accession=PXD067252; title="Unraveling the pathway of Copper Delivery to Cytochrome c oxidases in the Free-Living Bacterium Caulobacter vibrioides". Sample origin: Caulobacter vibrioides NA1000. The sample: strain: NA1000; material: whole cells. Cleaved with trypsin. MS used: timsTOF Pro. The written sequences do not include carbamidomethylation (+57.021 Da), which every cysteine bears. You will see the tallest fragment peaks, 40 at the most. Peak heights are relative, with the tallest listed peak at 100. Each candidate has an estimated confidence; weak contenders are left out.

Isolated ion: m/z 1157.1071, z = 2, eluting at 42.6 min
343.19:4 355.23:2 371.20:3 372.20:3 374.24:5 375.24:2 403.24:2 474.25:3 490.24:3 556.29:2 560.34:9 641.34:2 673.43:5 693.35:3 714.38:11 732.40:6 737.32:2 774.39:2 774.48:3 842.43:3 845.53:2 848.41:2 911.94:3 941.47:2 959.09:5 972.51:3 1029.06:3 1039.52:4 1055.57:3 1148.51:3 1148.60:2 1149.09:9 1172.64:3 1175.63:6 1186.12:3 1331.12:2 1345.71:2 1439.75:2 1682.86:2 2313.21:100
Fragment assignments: [(374.24, "y3"), (560.34, "y5"), (673.43, "y6"), (774.48, "y7"), (1175.63, "y11"), (1682.86, "y16"), (732.40, "b7"), (1039.52, "b10"), (714.38, "b7-H2O"), (1148.60, "p-NH3^2"), (2313.21, "p")]
Likeliest peptide: EAGLLFTSGYVSNEATLSVVQK (0.90)
PTMs: none
Formula: C103H165N25O35
Mass error: +4.2 ppm
Share of listed intensity explained: 65%
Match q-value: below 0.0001
Protein: 5-aminolevulinate synthase (CCNA_01417, A0A0H3C6H4)
Location: 107-128
Organism: Caulobacter vibrioides
Neutral mass: 2312.200 Da
Order not shown by the fragments: E1-F6, S8-Y10, S12-A15, S18-V19, V20-K22